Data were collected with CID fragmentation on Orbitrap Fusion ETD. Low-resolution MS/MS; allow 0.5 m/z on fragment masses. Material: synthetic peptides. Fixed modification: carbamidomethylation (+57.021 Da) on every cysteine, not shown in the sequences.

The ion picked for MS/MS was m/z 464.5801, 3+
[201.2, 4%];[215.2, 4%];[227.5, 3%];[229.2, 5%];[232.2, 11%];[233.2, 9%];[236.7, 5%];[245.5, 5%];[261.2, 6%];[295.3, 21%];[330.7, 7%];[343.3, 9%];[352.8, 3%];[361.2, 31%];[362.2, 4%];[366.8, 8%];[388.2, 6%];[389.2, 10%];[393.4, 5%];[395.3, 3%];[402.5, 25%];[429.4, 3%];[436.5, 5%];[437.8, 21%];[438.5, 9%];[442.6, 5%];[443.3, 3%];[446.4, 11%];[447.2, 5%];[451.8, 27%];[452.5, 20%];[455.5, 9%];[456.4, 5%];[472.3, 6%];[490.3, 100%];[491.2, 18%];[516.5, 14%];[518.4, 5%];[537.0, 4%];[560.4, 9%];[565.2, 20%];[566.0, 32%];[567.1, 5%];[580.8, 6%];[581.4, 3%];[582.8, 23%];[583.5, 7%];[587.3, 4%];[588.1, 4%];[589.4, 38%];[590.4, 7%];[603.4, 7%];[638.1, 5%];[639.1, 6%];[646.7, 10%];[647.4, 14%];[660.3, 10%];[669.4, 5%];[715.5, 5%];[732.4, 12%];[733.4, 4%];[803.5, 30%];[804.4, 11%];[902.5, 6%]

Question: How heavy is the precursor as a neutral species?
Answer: 1390.718 Da, calculated as (m/z − 1.00728) × 3.

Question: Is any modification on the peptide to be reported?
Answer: No modification to report.

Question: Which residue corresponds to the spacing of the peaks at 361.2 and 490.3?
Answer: Here the gap is 129.1, a match for glutamate (E) with its residue mass of 129.0.

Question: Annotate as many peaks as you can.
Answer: 232.2 is y(2), 295.3 is y(5)^2+, 330.7 is y(6)^2+, 343.3 is b(3), 361.2 is y(3), 362.2 is y(3) isotope, 366.8 is b(6)^2+, 395.3 is y(7)^2+, 402.5 is b(7)^2+, 451.8 is b(8)^2+, 472.3 is y(4)-18, 490.3 is y(4), 491.2 is y(4) isotope, 516.5 is b(9)^2+, 589.4 is y(5) or y(10)^2+, 603.4 is b(5), 646.7 is y(11)^2+, 660.3 is y(6), 732.4 is b(6), 733.4 is b(6) isotope, 803.5 is b(7), 804.4 is b(7) isotope, 902.5 is b(8)

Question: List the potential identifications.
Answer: VDKLFEAVEEGR [99%]

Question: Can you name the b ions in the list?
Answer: b3, b5, b6, b7, b8 and b9.

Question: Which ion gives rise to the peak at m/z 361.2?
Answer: The peak at m/z 361.2 is y(3): the last 3 residues (EGR), charge 1+.